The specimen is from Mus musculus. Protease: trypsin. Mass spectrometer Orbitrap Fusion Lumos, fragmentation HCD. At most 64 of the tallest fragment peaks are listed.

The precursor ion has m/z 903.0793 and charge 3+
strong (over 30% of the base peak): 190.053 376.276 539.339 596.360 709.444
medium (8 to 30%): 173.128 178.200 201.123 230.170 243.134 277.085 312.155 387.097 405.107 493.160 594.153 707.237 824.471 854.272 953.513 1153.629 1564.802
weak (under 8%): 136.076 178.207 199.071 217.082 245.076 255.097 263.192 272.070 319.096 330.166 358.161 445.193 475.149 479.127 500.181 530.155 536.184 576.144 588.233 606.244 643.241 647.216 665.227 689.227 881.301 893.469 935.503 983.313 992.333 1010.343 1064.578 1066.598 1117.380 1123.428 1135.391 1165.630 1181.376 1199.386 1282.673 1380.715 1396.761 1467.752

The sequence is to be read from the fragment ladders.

The precursor appears at m/z 903.0793 with charge 3+; its neutral mass is 2706.216 Da.

y series, reading in from the C-terminus, initial value water plus a proton (19.018):
y1 376.276: +357.258 = K(+229.16)
y2 539.339: +163.063 = Y
y3 596.360: +57.021 = G
y4 709.444: +113.084 = L/I
y5 824.471: +115.027 = D
y6 953.513: +129.042 = E
y7 1066.598: +113.085 = L/I
y8 1153.629: +87.031 = S
y9 1282.673: +129.044 = E
Last y ion to MH+: 1424.55 = an unread stretch

From a start of one proton (1.007), the b ions read from the N-terminal end:
b1 190.053: +189.046 = M(+15.99) with the terminal +42.01
b2 319.096: +129.043 = E
b3 479.127: +160.031 = C(+57.02)
b4 594.153: +115.026 = D
b5 707.237: +113.084 = L/I
b6 854.272: +147.035 = M(+15.99)
b7 983.313: +129.041 = E
b9 1199.386: +216.073 = a gap that could be D + T, or E + S

From b 1199.386, y 1282.673 and the neutral mass: 226.17 = a mass that would fit L/I + L/I

Putting the steps together: [+42.0106]-M[+15.9949]EC[+57.0215]DLM[+15.9949]E[216.073][226.17]ESLEDLGYK[+229.1629]. This is not a full sequence. Leu and Ile weigh the same, so both are written L.

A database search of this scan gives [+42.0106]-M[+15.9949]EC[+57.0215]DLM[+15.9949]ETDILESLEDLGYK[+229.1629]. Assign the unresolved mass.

216.073 Da is TD, whose residues add up to 216.075.
226.17 Da is IL, whose residues add up to 226.168.
The peptide's calculated mass is 2706.216 Da.

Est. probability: 0.99
Explained peaks: [(376.276, "y1+ +K[+229.1629]"), (539.339, "y2+ +Y"), (596.360, "y3+ +G"), (709.444, "y4+ +L"), (824.471, "y5+ +D"), (953.513, "y6+ +E"), (1066.598, "y7+ +L"), (1153.629, "y8+ +S"), (1282.673, "y9+ +E"), (190.053, "b1+ +[+42.0106]-M[+15.9949]"), (319.096, "b2+ +E"), (479.127, "b3+ +C[+57.0215]"), (594.153, "b4+ +D"), (707.237, "b5+ +L"), (854.272, "b6+ +M[+15.9949]"), (983.313, "b7+ +E"), (1199.386, "b9+ +TD"), (935.503, "y6-H2O+"), (255.097, "b2-CH4SO+"), (530.155, "b4-CH4SO+"), (576.144, "b4-H2O+"), (643.241, "b5-CH4SO+"), (689.227, "b5-H2O+"), (1135.391, "b9-CH4SO+"), (1181.376, "b9-H2O+"), (173.128, "int(SL-CO)"), (199.071, "int(TD-H2O)"), (201.123, "int(SL)"), (217.082, "int(TD)"), (243.134, "int(LE)"), (245.076, "int(ED)"), (277.085, "int(M[+15.9949]E)"), (312.155, "int(TDI-H2O)"), (330.166, "int(TDI)"), (358.161, "int(LED)"), (387.097, "int(EC[+57.0215]D-H2O)"), (405.107, "int(EC[+57.0215]D)"), (445.193, "int(SLED)"), (493.160, "int(M[+15.9949]ETD)"), (536.184, "int(C[+57.0215]DLM[+15.9949])"), (136.076, "Imm-Y"), (230.170, "whole tag")]